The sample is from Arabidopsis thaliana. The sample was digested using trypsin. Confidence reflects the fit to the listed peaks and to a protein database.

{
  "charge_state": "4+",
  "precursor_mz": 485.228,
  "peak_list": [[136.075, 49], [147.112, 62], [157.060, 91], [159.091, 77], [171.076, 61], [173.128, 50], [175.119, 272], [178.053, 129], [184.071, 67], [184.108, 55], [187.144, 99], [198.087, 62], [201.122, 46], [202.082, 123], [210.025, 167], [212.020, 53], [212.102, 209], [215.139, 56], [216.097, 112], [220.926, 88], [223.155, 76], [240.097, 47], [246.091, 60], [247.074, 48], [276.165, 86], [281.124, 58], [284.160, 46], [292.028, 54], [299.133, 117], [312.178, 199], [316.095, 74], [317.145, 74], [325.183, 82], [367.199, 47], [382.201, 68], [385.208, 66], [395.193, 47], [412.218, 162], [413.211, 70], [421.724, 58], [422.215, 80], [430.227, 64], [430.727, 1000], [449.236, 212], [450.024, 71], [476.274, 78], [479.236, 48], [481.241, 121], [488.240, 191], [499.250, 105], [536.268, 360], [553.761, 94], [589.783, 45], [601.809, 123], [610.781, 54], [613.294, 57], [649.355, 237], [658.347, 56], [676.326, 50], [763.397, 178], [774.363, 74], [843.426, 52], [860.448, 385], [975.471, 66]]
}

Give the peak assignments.
y1 +R at 175.119, y2 +H at 312.178, y3 +H at 449.236, y4 +S at 536.268, y5 +L at 649.355, y5++ at 325.183, y6 +N at 763.397, y6++ at 382.201, y7 +P at 860.448, y7++ at 430.727, y8 +D at 975.471, y8++ at 488.240, y9++ +M at 553.761, y10++ +N at 610.781, b2 +QS at 216.097, b3 +T at 317.145, b4 +L at 430.227, y7-NH3 at 843.426, y7-H2O++ at 421.724, y7-NH3++ at 422.215, y8-H2O++ at 479.236, b2-H2O at 198.087, b3-H2O at 299.133, b4-H2O at 412.218, b5-H2O at 499.250, b6-H2O at 613.294, internal LS-CO at 173.128, internal SN-H2O at 184.071, internal PN-CO at 184.108, internal TL-CO at 187.144, internal LS at 201.122, internal SN at 202.082, internal PN at 212.102, internal TL at 215.139, internal NM at 246.091, internal MD at 247.074

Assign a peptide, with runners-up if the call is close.
QSTLSNSNMDPNLSHHR, 99%

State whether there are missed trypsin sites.
None were missed.